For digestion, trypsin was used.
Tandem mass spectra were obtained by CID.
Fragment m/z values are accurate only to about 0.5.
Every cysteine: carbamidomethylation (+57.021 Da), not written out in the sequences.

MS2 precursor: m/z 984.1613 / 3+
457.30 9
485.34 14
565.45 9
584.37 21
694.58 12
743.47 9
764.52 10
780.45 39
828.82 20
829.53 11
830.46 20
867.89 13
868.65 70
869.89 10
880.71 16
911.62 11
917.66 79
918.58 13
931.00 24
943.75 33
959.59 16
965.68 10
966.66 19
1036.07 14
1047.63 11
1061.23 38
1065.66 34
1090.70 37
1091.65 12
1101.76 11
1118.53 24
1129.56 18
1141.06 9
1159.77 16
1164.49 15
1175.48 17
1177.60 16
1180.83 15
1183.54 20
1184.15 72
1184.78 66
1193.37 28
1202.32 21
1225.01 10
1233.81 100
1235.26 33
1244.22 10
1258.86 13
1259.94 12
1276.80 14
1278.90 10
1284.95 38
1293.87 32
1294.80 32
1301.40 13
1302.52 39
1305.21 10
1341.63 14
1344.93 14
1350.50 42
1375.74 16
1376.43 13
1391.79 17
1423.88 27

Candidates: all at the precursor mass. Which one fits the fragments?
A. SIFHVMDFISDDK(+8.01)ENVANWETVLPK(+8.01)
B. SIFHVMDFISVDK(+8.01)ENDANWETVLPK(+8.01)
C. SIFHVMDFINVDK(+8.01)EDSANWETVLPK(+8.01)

B
A count of matched b and y ions gives 25 for A, 30 for B and 21 for C.

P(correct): 0.99
Matched peaks: 1233.81 -> y21²⁺; 917.66 -> y23³⁺; 1184.15 -> y20²⁺; 868.65 -> y22³⁺; 1350.50 -> b23²⁺; 780.45 -> y13²⁺; 1302.52 -> y22²⁺; 1061.23 -> y18²⁺; 1284.95 -> b22-H2O²⁺; 1090.70 -> b9; 1065.66 -> y9; 1235.26 -> b21-H2O²⁺; 943.75 -> b16²⁺; 1294.80 -> y11; 1293.87 -> b22²⁺; 1423.88 -> y12; 931.00 -> y16²⁺; 1118.53 -> y19²⁺; 584.37 -> b5; 830.46 -> b7; 1391.79 -> b12; 1177.60 -> b10; 880.71 -> y7; 1375.74 -> y23²⁺; 959.59 -> b8-H2O; 1180.83 -> y10; 1276.80 -> b11 or y11-H2O; 485.34 -> b4; 1036.07 -> b18²⁺; 694.58 -> y6; 1091.65 -> b9+i; 1047.63 -> y9-H2O; 764.52 -> b13²⁺; 1244.22 -> b21²⁺; 565.45 -> y5; 457.30 -> a4